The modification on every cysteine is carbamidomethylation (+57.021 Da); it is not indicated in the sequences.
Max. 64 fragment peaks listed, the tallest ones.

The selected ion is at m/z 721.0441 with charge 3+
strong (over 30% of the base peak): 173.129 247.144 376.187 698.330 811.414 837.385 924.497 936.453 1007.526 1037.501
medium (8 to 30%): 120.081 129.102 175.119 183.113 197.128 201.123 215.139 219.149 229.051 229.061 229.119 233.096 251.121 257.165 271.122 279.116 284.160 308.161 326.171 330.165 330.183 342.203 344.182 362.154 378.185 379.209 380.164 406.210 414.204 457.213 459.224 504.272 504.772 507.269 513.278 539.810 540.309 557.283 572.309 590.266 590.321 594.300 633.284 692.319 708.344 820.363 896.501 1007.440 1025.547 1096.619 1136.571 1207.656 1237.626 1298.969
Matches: none found

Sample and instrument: Protein cleavage by trypsin. MS instrument: Q Exactive.